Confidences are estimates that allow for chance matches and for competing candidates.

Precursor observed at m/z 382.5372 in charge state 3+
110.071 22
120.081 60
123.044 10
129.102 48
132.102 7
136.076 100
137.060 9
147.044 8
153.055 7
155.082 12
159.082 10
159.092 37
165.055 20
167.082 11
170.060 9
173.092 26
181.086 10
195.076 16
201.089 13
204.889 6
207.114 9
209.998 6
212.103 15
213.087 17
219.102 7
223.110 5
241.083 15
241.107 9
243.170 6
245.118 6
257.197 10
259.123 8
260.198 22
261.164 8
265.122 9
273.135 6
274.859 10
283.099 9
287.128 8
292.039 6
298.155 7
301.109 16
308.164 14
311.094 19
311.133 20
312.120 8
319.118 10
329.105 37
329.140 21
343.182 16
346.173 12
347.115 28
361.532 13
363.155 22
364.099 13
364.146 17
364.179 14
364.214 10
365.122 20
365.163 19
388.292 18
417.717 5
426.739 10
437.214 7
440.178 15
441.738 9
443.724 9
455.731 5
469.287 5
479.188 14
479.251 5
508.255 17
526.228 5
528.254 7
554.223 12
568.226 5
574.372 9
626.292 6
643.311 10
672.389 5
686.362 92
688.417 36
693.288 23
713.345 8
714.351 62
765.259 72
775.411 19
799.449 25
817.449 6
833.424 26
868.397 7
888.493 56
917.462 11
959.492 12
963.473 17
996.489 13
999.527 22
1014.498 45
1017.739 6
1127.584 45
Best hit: QEAENWKKI
ID confidence: very strong, 99%
Lower-ranked matches: none in contention
PTMs: none
Chemical formula: C51H80N14O16
Monoisotopic mass: 1144.5877 Da
Error: +1.8 ppm
Intensity explained: 23%
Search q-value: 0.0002
Precursor neutral mass: 1144.590 Da
Fragment annotation:
132.102,y1
260.198,y2
388.292,y3
574.372,y4
688.417,y5
817.449,y6
888.493,y7
329.140,b3
1014.498,b8
243.170,y2-NH3
799.449,y6-H2O
999.527,y8-H2O
241.083,b2-NH3
311.133,b3-H2O
312.120,b3-NH3
440.178,b4-H2O
554.223,b5-H2O
868.397,b7-H2O
996.489,b8-H2O
159.092,imm W

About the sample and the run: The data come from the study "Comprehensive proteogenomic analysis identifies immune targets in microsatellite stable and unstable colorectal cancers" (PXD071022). The analysed material came from Homo sapiens. Experimental condition: material: primary tumor tissue (large intestine); clinical group: mucinous adenocarcinoma; extract: HLA class I peptides (W6/32 immunoprecipitation). No protease was added before measurement. The experiment used Orbitrap Ascend as its mass spectrometer.